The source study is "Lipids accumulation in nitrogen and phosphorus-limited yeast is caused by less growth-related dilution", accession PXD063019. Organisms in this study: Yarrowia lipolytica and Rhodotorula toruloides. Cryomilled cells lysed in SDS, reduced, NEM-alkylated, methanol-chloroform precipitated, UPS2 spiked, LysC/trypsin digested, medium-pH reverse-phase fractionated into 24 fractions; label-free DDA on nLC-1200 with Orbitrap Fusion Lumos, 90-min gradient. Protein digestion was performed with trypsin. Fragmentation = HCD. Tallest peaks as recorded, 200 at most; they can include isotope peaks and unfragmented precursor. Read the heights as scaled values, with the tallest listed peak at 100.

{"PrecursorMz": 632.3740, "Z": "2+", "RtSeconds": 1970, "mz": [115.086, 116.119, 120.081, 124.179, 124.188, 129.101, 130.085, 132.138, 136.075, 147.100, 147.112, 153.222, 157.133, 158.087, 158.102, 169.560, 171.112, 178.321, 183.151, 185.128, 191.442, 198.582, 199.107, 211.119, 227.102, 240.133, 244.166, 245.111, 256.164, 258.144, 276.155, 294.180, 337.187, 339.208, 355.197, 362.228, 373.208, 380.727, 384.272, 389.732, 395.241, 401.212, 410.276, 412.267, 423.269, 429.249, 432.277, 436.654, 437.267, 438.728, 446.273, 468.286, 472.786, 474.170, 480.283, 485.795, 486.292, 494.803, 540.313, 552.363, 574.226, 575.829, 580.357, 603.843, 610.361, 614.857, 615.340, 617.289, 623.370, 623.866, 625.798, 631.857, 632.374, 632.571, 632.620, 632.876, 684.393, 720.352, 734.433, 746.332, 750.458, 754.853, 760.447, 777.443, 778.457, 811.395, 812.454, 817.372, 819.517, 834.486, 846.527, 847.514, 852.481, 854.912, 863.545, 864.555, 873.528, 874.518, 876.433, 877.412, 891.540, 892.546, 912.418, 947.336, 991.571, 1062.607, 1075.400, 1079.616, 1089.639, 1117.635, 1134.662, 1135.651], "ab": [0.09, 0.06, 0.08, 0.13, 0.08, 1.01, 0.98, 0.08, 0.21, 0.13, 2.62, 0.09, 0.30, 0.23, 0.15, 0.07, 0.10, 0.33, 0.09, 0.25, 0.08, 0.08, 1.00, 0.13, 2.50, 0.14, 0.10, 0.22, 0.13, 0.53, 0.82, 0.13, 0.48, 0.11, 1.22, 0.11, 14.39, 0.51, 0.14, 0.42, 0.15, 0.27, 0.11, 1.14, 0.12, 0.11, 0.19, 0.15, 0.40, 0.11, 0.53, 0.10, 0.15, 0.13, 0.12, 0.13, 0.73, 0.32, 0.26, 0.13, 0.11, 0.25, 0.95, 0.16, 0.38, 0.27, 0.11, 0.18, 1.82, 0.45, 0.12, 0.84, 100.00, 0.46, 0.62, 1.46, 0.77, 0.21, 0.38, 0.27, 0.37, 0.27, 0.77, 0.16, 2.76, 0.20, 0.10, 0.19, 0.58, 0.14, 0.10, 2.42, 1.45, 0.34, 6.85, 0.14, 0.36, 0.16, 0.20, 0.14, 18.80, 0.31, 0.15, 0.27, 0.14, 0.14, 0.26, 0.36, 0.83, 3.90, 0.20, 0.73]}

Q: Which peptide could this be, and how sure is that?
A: LAARPAPTLPEK 0.99

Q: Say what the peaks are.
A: [(632.374, "precursor++"), (891.540, "b9"), (373.208, "y3"), (863.545, "a9"), (1117.635, "b11"), (778.457, "b8"), (147.112, "y1"), (227.102, "internal PE"), (623.370, "precursor-H2O++"), (632.876, "precursor++ isotope"), (852.481, "y8"), (355.197, "y3-H2O"), (412.267, "b4"), (129.101, "y1-H2O"), (199.107, "internal PT"), (130.085, "y1-NH3"), (580.357, "b6"), (1089.639, "a11"), (276.155, "y2"), (684.393, "y6"), (760.447, "b8-H2O"), (486.292, "y4"), (446.273, "b9++"), (258.144, "y2-H2O"), (380.727, "b8-H2O++"), (623.866, "precursor-H2O++ isotope"), (389.732, "b8++"), (437.267, "b9-H2O++"), (750.458, "a8"), (873.528, "b9-H2O"), (1079.616, "y10"), (494.803, "b10++"), (892.546, "b9 isotope"), (157.133, "a2"), (540.313, "y10++"), (185.128, "b2"), (575.829, "y11++"), (874.518, "b9-NH3"), (395.241, "b4-NH3"), (384.272, "a4"), (864.555, "a9 isotope"), (485.795, "b10-H2O++"), (256.164, "b3"), (552.363, "a6"), (480.283, "internal PAPTL"), (339.208, "b7++"), (468.286, "y4-H2O"), (171.112, "internal PT-CO")]
Probably co-isolated: ADSLSRPSTYAESEPRE [z=3] - y3 401.212, y5 617.289, y6 746.332, y7 817.372